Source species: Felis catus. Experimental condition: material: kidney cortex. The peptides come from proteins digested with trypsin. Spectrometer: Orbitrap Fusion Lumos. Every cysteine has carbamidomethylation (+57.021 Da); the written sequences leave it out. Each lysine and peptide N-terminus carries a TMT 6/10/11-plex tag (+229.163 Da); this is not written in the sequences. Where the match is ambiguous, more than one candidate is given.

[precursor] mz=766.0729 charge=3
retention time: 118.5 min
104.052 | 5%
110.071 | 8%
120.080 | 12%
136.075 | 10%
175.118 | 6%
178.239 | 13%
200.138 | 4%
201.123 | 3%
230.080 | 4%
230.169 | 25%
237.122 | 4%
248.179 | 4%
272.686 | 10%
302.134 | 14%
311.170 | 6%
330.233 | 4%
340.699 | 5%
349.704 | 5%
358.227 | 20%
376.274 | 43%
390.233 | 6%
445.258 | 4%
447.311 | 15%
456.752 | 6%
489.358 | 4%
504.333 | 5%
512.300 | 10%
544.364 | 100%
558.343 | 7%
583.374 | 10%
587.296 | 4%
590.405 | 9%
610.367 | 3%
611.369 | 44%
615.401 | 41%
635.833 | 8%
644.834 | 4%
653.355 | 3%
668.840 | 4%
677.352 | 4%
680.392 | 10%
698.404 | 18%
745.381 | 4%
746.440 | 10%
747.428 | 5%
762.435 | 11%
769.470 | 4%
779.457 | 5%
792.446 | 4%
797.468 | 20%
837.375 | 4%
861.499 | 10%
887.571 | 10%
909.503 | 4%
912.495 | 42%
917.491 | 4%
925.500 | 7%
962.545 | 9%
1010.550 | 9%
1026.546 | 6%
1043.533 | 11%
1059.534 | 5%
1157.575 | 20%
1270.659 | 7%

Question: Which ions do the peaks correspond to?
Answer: 376.274 [y1], 447.311 [y2], 544.364 [y3], 272.686 [y3++], 615.401 [y4], 762.435 [y5], 925.500 [y6], 1026.546 [y7], 358.227 [b2], 512.300 [b4], 611.369 [b5], 698.404 [b6], 797.468 [b7], 912.495 [b8], 1043.533 [b9], 1157.575 [b10], 1270.659 [b11], 861.499 [y6-CH4SO], 962.545 [y7-CH4SO], 680.392 [b6-H2O], 779.457 [b7-H2O], 330.233 [a2], 583.374 [a5], 769.470 [a7], 302.134 [int(SVD)], 104.052 [imm. M], 136.075 [imm. Y], 230.169 [whole tag]

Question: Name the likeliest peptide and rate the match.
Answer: GAPGVSVDMNITYM[+15.9949]APAK
Est. probability: 0.99

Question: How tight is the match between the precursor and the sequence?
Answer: The calculated m/z is 766.0742, so the error is -1.7 ppm.

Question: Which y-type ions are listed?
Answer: y1, y2, y3, y4, y5, y6 and y7.